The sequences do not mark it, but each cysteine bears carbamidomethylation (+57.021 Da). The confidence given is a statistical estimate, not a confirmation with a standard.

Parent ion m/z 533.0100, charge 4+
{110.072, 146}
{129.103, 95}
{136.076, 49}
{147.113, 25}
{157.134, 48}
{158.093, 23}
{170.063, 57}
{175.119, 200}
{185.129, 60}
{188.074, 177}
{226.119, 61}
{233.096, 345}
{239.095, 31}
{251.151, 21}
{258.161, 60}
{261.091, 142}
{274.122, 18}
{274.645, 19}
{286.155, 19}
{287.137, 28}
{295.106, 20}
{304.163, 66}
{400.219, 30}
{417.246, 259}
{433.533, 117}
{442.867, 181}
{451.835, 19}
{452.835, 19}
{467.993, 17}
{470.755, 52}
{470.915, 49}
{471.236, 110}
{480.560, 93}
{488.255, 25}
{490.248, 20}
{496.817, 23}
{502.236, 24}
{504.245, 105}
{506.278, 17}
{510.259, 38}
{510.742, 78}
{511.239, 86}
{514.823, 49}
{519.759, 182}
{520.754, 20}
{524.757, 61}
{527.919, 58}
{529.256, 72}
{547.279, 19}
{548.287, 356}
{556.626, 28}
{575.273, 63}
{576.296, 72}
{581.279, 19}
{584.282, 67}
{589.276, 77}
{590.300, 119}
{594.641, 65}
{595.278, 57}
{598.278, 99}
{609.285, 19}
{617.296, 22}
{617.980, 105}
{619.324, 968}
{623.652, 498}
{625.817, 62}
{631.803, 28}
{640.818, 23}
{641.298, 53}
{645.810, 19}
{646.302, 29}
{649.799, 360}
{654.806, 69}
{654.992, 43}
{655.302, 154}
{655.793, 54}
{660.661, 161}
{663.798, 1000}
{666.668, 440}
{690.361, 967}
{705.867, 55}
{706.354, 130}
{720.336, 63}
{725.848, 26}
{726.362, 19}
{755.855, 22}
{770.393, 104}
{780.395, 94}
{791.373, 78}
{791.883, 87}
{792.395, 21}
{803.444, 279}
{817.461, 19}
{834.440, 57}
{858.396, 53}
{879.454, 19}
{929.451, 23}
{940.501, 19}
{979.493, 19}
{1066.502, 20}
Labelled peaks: 175.119 [y1 +R]; 304.163 [y2 +E]; 417.246 [y3 +L]; 548.287 [y4 +M]; 274.645 [y4++]; 619.324 [y5 +A]; 690.361 [y6 +A]; 803.444 [y7 +L]; 940.501 [y8 +H]; 470.755 [y8++]; 506.278 [y9++ +A]; 705.867 [y12++ +NRE]; 470.915 [y12+++]; 770.393 [y13++ +E]; 834.440 [y14++ +K]; 556.626 [y14+++]; 594.641 [y15+++ +N]; 623.652 [y16+++ +S]; 467.993 [y16++++]; 666.668 [y17+++ +E]; 261.091 [b2 +ME]; 663.798 [b11++]; 442.867 [b11+++]; 720.336 [b12++ +L]; 480.560 [b12+++]; 755.855 [b13++ +A]; 504.245 [b13+++]; 791.373 [b14++ +A]; 527.919 [b14+++]; 158.093 [y1-NH3]; 286.155 [y2-H2O]; 287.137 [y2-NH3]; 400.219 [y3-NH3]; 233.096 [a2]; 157.134 [int(LA-CO)]; 185.129 [int(LA)]; 251.151 [int(HL)]; 274.122 [int(AAM)]; 110.072 [imm(H)]
Ranked matches:
1. MESNKENREAHLAAMLER, 99%
Formula: C86H145N29O30S2
Theoretical neutral mass: 2128.0154 Da
Precursor mass error: -2.1 ppm
Bond coverage: 15 of 17
Protein match: Stathmin-4 (STMN4, Q9H169)
Protein's organism: Homo sapiens
Residues whose order the peaks leave open: N7-E9

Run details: Organism: Homo sapiens. The digesting enzyme was trypsin. For these spectra the fragmentation method was HCD.